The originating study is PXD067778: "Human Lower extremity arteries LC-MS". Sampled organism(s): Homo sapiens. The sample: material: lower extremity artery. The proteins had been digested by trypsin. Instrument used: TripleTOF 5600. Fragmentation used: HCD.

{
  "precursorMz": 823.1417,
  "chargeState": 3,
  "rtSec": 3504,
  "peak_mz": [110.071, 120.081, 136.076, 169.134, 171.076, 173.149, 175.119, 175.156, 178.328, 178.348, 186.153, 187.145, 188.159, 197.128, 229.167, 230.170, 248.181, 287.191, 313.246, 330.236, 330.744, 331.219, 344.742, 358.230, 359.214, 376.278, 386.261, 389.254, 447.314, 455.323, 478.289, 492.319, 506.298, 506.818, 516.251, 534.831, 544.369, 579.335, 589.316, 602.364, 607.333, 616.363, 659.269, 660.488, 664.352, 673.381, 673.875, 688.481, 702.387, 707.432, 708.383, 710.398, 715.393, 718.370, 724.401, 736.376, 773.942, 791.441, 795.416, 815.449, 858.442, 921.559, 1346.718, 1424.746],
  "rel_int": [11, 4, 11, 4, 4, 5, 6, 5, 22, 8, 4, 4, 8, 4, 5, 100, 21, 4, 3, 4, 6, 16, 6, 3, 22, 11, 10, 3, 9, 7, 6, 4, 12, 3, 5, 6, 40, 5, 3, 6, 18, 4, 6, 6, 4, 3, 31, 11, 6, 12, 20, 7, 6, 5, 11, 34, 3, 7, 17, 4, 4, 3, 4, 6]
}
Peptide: [TMT6plex]-TK[TMT6plex]PPEGYDTVTLYPK[TMT6plex]A (secure)
PTMs: a TMT 6/10/11-plex tag on the N-terminus, a TMT 6/10/11-plex tag on K2 and a TMT 6/10/11-plex tag on K15 | Molecular formula: C106[13C]12H186N21[15N]3O32 | Error: +2.2 ppm | Backbone bonds with an ion: 10 of 15 | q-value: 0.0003 | Protein's organism: Homo sapiens | Neutral mass: 2466.403 Da | Order not shown by the fragments: P3-G6, T11-L12, K15-A16
Fragment ions:
136.076 → immonium Y
230.170 → whole tag
331.219 → b1
344.742 → b2^2
447.314 → y2
534.831 → b6^2
544.369 → y3
616.363 → b7^2
659.269 → int PPEGYD
660.488 → a2
673.875 → b8^2
688.481 → b2
707.432 → y4
715.393 → b9-18^2
724.401 → b9^2
773.942 → b10^2
815.449 → b11-18^2
921.559 → y6